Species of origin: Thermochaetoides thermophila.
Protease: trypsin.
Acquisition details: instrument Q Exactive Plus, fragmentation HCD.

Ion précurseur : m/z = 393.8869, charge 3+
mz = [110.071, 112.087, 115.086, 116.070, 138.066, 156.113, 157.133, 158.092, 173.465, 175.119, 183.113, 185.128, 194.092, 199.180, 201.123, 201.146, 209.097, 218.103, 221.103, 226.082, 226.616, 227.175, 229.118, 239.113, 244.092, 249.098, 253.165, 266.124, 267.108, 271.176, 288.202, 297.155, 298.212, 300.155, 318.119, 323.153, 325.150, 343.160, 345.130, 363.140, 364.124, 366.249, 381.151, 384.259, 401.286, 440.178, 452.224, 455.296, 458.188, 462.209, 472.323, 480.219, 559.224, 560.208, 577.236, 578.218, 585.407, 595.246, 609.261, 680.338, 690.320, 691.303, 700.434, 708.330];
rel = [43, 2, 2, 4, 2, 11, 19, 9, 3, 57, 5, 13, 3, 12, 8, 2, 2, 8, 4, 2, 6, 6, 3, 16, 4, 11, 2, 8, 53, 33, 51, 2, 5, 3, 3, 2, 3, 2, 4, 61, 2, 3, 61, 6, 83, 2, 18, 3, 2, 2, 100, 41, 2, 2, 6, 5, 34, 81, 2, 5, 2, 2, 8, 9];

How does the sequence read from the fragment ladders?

The precursor m/z of 393.8869 at charge 3+ translates to a neutral mass of 1178.639 Da.

y ladder, read from the C-terminal end, beginning with water plus a proton (19.018):
y1 175.119: +156.101 = R
y2 288.202: +113.083 = L/I
y3 401.286: +113.084 = L/I
y4 472.323: +71.037 = A
y5 585.407: +113.084 = L/I
y6 700.434: +115.027 = D
Delta mass, final y ion to intact peptide (MH+): 479.21 = a gap (residues unknown)

The b ladder begins at 1.007 (a proton) and is read from the N-terminus:
b2 267.108: +266.101 = perhaps E + H (order unknown)
b3 381.151: +114.043 = N
b4 480.219: +99.068 = V
b5 595.246: +115.027 = D
b6 708.330: +113.084 = L/I

So far the sequence reads (266.101 Da)NVDLALLR, with masses in place of the unread parts. Any L could be I.

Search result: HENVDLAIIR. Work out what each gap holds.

The gap of 266.101 is HE, calculated 266.102.
Its calculated mass is 1178.641 Da, and the precursor gives 1178.639.

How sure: 99%
Peaks accounted for:
175.119  y1
288.202  y2
401.286  y3
201.146  y3^2+
472.323  y4
585.407  y5
700.434  y6
267.108  b2
381.151  b3
480.219  b4
595.246  b5
708.330  b6
158.092  y1-NH3
271.176  y2-NH3
384.259  y3-NH3
455.296  y4-NH3
249.098  b2-H2O
363.140  b3-H2O
364.124  b3-NH3
462.209  b4-H2O
577.236  b5-H2O
578.218  b5-NH3
690.320  b6-H2O
691.303  b6-NH3
239.113  a2
452.224  a4
680.338  a6
157.133  int(LA-CO)
185.128  int(LA)
199.180  int(II-CO)
201.123  int(DL-CO)
226.082  int(EN-H2O)
227.175  int(II)
229.118  int(DL)
244.092  int(EN)
298.212  int(LAI)
300.155  int(DLA)
325.150  int(ENV-H2O)
343.160  int(ENV)
458.188  int(ENVD)
110.071  Imm-H
112.087  Imm-R-NH3